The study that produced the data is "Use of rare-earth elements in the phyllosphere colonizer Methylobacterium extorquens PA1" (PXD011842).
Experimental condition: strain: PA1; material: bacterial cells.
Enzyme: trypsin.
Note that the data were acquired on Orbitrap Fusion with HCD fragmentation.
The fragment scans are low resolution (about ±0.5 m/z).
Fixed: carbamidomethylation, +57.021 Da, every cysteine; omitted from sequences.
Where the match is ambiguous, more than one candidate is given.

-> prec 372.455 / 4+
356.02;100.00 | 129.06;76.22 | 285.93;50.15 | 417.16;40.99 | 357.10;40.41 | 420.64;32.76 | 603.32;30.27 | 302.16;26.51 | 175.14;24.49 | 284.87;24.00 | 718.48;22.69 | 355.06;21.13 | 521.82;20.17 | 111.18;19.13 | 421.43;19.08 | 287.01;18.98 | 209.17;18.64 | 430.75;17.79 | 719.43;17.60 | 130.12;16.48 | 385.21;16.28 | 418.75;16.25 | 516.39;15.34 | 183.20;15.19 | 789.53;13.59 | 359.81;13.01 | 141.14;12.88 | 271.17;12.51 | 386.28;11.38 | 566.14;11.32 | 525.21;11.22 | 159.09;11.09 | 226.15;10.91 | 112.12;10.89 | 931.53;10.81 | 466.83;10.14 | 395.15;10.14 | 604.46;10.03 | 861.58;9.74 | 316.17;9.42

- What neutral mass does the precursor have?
  The value is 1485.791 Da, the product of (m/z − 1.00728) and 4.

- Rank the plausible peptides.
  LDKAQAAADSVNKR 99%

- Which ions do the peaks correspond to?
  175.14 y1 | 417.16 y3 | 209.17 y3++ | 516.39 y4 | 603.32 y5 | 302.16 y5++ | 718.48 y6 | 359.81 y6++ | 789.53 y7 | 395.15 y7++ | 430.75 y8++ | 931.53 y9 | 566.14 y11++ | 420.64 y12+++ | 385.21 b8++ | 604.46 y5 13C